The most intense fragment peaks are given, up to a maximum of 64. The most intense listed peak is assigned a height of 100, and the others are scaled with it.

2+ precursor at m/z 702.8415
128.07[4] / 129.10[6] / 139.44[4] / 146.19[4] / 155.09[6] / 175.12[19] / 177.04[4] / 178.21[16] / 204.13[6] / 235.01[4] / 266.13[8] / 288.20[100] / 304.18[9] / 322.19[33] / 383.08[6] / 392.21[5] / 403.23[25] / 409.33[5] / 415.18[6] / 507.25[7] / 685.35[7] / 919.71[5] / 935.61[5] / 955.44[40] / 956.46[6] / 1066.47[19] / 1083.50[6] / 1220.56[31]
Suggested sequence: ALHQGLYDDSTGK, probability 0.99
PTMs: none | Precursor error: +0.2 ppm | Measured neutral mass: 1403.668 Da
Peak assignments:
128.07[4] = none / 129.10[6] = y1-H2O / 139.44[4] = none / 146.19[4] = none / 155.09[6] = none / 175.12[19] = none / 177.04[4] = none / 178.21[16] = none / 204.13[6] = y2 / 235.01[4] = none / 266.13[8] = none / 288.20[100] = none / 304.18[9] = b3-H2O / 322.19[33] = b3 / 383.08[6] = none / 392.21[5] = y4 / 403.23[25] = none / 409.33[5] = none / 415.18[6] = none / 507.25[7] = y5 / 685.35[7] = none / 919.71[5] = none / 935.61[5] = none / 955.44[40] = y9 / 956.46[6] = none / 1066.47[19] = y10-NH3 / 1083.50[6] = y10 / 1220.56[31] = y11

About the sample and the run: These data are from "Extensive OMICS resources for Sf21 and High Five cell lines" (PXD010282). Species listed for the study: Spodoptera frugiperda and Trichoplusia ni. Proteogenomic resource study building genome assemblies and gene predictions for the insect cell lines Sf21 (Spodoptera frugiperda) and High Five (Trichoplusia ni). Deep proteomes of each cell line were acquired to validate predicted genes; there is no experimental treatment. Protease for the digest: trypsin. The software merged each recognised isotope cluster into one peak at charge 1.